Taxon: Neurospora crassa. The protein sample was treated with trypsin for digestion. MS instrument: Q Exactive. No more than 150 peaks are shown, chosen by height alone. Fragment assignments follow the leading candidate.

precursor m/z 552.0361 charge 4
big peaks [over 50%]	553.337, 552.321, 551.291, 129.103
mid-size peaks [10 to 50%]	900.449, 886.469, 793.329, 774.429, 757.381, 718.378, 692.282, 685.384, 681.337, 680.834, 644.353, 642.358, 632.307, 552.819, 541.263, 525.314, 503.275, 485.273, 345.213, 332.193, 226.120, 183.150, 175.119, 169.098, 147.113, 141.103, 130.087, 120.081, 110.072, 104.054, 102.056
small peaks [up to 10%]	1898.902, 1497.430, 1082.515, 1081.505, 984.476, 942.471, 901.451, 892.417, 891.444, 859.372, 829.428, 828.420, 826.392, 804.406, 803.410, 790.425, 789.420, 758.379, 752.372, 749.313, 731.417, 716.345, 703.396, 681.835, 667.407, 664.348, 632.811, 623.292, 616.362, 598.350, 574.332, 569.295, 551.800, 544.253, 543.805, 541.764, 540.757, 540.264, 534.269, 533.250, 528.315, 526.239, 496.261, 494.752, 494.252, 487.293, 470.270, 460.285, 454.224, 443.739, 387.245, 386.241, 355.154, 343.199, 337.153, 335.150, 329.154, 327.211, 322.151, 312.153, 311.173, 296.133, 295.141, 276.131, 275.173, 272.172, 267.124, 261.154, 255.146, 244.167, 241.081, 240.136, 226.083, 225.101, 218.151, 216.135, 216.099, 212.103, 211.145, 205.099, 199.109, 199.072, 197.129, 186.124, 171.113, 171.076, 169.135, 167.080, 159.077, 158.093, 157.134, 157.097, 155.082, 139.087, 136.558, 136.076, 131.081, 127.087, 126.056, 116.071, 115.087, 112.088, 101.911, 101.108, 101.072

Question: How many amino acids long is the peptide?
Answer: Its length is 24 residues.

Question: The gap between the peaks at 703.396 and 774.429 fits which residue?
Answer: That is a gap of 71.033, so it matches alanine (A) (residue mass 71.037).

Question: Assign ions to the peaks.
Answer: y1 +K = 147.113, y2 +A = 218.151, y3 +G = 275.173, y4 +G = 332.193, y6 +PV = 528.315, y8 +GG = 642.358, y9 +N(+0.98) = 757.381, y10 +A = 828.420, y11 +N = 942.471, y12++ +H = 540.264, y14++ +PS = 632.307, y15++ +P = 680.834, y15+++ = 454.224, y16++ +A = 716.345, b2 +KS = 216.135, b5 +SVT = 503.275, b6 +I = 616.362, b7 +S = 703.396, b8 +A = 774.429, y1-H2O = 129.103, y1-NH3 = 130.087, y14-H2O++ = 623.292, b2-NH3 = 199.109, b5-H2O = 485.273, b6-H2O = 598.350, b7-H2O = 685.384, b7-H2O++ = 343.199, a1 = 101.108, int(GGP) = 212.103, int(AAP) = 240.136, int(GGPV) = 311.173, int(PSH) = 322.151, int(PPSHN) = 533.250, imm. H = 110.072, y14++ isotope = 632.811, y15++ isotope = 681.337, y15++ 2nd isotope = 681.835, y9 isotope = 758.379, y10 isotope = 829.428

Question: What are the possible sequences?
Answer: KSSVTISAAPPSHNAN(+0.98)GGPVGGAK, very high

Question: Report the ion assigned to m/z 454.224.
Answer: m/z 454.224 corresponds to y15+++, i.e. the last 15 residues (PPSHNANGGPVGGAK), charge 3+.

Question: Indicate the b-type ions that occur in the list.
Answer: b2, b5, b6, b7 and b8.